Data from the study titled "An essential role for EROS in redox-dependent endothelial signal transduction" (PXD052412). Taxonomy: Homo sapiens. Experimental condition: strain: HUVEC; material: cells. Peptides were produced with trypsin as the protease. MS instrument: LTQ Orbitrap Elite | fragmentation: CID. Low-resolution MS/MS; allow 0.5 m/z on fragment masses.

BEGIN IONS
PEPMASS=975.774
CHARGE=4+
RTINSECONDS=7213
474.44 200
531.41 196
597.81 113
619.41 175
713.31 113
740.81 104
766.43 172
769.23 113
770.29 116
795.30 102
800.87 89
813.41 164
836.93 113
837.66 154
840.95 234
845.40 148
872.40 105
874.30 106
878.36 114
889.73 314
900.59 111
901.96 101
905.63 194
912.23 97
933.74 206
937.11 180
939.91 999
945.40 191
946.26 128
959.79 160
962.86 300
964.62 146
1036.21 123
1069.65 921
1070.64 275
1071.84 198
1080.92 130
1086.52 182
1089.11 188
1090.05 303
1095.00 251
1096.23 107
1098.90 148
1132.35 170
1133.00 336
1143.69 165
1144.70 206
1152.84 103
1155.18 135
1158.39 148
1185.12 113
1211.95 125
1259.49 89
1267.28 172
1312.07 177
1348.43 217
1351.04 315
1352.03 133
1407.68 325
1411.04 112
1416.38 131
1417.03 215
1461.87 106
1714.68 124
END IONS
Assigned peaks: 474.44 is y4+, 531.41 is y5+ +G, 1069.65 is y10+, 1095.00 is y31+++, 619.41 is b6+, 769.23 is b15++, 874.30 is b17++ +PL, 939.91 is b18++ +M, 1152.84 is b22++, 1416.38 is b27++, 1036.21 is b20-H2O++, 1143.69 is b22-H2O++, 1351.04 is b26-H2O++, 1070.64 is y10+ isotope
Candidate: N[+0.9840]SFGVIPSTPLAIHTPLMPNQSIDVSLPLNTLGPVMK
Probability: 85%
Other possibilities: anything else (confidence 15%)
Modifications: deamidation on N1; Cleavages seen: 8 of 36; From protein: AP-2 complex subunit beta (AP2B1, P63010); Location: 760-796; Observed mass: 3899.067 Da; Order not fixed by the main ion series: N1-I6, P7-T15, P16-L17, P19-S22, I23-L27, P28-L32, P34-K37